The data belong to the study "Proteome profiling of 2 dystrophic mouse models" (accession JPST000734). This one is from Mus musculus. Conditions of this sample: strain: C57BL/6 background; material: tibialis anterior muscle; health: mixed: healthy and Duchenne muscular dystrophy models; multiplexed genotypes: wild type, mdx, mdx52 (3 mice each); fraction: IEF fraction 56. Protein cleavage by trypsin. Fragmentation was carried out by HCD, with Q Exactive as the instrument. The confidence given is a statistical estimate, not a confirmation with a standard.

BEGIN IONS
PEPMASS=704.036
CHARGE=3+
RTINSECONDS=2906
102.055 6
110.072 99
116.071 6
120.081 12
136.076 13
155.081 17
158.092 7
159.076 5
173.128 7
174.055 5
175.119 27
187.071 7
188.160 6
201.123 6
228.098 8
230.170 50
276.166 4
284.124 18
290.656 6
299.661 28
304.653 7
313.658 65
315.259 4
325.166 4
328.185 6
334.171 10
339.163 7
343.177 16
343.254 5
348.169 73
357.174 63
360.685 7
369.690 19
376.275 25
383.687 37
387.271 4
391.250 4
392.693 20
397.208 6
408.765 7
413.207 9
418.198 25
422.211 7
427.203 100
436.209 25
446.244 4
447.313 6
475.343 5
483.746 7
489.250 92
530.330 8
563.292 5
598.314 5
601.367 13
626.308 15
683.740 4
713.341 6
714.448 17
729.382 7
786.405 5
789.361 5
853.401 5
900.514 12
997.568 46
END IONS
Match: [+229.1629]-GSDHSASLEPGELAE[+14.0157]LVR
Conf.: 0.90
Mods: a TMT 6/10/11-plex tag on the N-terminus and methylation on E15 | Elemental formula: C87[13C]4H149N24[15N]O32 | Calculated monoisotopic mass: 2109.0905 Da | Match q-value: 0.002 | From protein: N-acetylneuraminate-9-phosphate synthase (Nans, Q99J77) | Protein positions: 247-264 | Species: Mus musculus | Observed mass: 2109.086 Da
Labelled peaks: [(175.119, "y1 +R"), (387.271, "y3 +LV"), (530.330, "y4 +E[+14.0157]"), (601.367, "y5 +A"), (714.448, "y6 +L"), (900.514, "y8 +GE"), (997.568, "y9 +P"), (489.250, "b3 +[+229.1629]-GSD"), (626.308, "b4 +H"), (313.658, "b4++"), (713.341, "b5 +S"), (357.174, "b5++"), (392.693, "b6++ +A"), (436.209, "b7++ +S"), (158.092, "y1-NH3"), (304.653, "b4-H2O++"), (348.169, "b5-H2O++"), (383.687, "b6-H2O++"), (853.401, "b7-H2O"), (427.203, "b7-H2O++"), (483.746, "b8-H2O++"), (598.314, "a4"), (155.081, "PG internal"), (159.076, "SA internal"), (173.128, "SL-CO internal"), (187.071, "GE internal"), (201.123, "SL internal"), (284.124, "EPG internal"), (328.185, "LAE[+14.0157] internal"), (397.208, "LEPG internal"), (102.055, "immonium E"), (110.072, "immonium H"), (230.170, "cleaved tag")]